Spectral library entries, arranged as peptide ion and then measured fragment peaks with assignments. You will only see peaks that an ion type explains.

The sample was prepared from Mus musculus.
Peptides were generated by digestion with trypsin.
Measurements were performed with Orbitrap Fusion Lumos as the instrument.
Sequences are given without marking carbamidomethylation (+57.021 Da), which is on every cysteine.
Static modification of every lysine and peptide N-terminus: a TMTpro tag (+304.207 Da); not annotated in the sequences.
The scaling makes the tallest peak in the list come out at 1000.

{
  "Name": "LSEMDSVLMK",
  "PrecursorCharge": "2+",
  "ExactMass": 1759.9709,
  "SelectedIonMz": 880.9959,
  "peak_mz": [305.216,390.304,418.301,451.322,582.364,634.379,695.446,967.483,1066.542,1179.647],
  "int": [637,220,539,1000,572,349,359,602,439,266],
  "ann": ["whole tag","a1","b1","y1","y2","b3","y3","b6","b7","b8"]
}
Estimated probability: 99%

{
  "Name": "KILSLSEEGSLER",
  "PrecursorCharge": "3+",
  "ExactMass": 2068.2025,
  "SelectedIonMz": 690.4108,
  "peak_mz": [175.120,305.216,425.807,561.300,582.407,906.424,1019.505,1106.546,1219.614,1332.729],
  "int": [1000,405,346,635,307,279,235,438,197,184],
  "ann": ["y1","whole tag","b2++","y5","b5++","y8","y9","y10","y11","y12"]
}
Estimated probability: 99%

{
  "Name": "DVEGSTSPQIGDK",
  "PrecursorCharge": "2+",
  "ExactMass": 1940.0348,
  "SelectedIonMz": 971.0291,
  "peak_mz": [305.214,420.240,451.321,519.315,623.374,648.358,736.453,792.401,961.575,962.469,980.491,1205.611],
  "int": [362,1000,766,248,780,651,452,207,764,203,505,306],
  "ann": ["whole tag","b1","y1","b2","y3","b3","y4","b5","y6","b7-H2O","b7","b9"]
}
Estimated probability: 99%

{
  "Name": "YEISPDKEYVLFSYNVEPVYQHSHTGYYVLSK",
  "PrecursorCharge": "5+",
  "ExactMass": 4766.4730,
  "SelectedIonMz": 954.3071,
  "peak_mz": [110.072,120.081,136.076,305.217,451.323,468.282,538.354,597.319,651.438,710.407,721.415,750.502,774.435,779.428,785.936,797.436,853.467,867.471,867.970,917.005,973.543,974.045,1009.521,1042.061,1042.555,1047.084,1047.580,1081.605,1098.074],
  "int": [108,374,844,118,368,110,883,356,570,449,186,218,112,120,788,415,183,702,846,1000,461,751,149,185,368,110,190,177,123],
  "ann": ["imm. H","imm. F","imm. Y","whole tag","y1","b1","y2","b2","y3","b3","b7++","y4","internal-PDKE","b4-H2O","b8++","b4","y12-H2O++","b9++","b9++ isotope","b10++","b11++","b11++ isotope","b6","y15++","y15++ isotope","b12++","b12++ isotope","b13-H2O++","y16-NH3++"]
}
Estimated probability: 99%

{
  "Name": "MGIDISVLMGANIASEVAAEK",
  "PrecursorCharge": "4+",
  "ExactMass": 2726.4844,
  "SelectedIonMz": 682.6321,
  "peak_mz": [102.055,201.124,305.216,436.261,451.321,493.282,580.367,606.365,651.403,721.389,722.426,903.496,921.506,1002.566,1020.562],
  "int": [152,184,176,147,561,129,481,268,280,1000,465,560,258,150,179],
  "ann": ["imm. E","internal-IS","whole tag","b1","y1","b2","y2","b3","y3","b4","y4","b6-H2O","b6","b7-H2O","b7"]
}
Estimated probability: 99%